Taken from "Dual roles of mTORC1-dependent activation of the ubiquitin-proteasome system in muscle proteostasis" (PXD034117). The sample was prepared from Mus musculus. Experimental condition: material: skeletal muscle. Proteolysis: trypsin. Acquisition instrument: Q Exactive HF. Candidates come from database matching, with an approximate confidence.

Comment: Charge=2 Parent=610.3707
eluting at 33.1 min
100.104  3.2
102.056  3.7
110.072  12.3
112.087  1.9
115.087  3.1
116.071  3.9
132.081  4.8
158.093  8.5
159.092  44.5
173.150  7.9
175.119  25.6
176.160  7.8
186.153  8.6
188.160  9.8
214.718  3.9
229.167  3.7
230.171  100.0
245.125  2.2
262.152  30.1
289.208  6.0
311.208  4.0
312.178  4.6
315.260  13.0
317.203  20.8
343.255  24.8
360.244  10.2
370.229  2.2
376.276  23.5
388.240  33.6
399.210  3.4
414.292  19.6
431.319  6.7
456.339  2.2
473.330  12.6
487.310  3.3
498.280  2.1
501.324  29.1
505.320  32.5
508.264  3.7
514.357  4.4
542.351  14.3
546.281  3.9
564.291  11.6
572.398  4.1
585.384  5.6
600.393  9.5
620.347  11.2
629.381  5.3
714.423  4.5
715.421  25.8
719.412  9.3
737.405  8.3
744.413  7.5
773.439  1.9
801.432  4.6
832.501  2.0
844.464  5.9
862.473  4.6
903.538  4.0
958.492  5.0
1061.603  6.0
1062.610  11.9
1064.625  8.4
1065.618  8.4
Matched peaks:
376.276 → y1 +K(+229.16)
505.320 → y2 +E
620.347 → y3 +D
719.412 → y4 +V
832.501 → y5 +L
903.538 → y6 +A
317.203 → b1 +(+229.16)-S
388.240 → b2 +A
501.324 → b3 +L
600.393 → b4 +V
715.421 → b5 +D
844.464 → b6 +E
487.310 → y2-H2O
370.229 → b2-H2O
289.208 → a1
360.244 → a2
473.330 → a3
572.398 → a4
102.056 → E immonium
230.171 → intact tag
Sequence: (+229.16)-SALVDEK(+229.16) - 0.99
Modifications: a TMT 6/10/11-plex tag on the N-terminus and a TMT 6/10/11-plex tag on K7
Elemental formula: C48[13C]8H96N10[15N]2O17
Calculated mass: 1218.7225 Da
Mass error: +3.5 ppm
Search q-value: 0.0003
Source protein: Glutaredoxin-related protein 5, mitochondrial (Glrx5, Q80Y14)
Organism: Mus musculus
Observed mass: 1218.727 Da
Order not fixed by the main ion series: none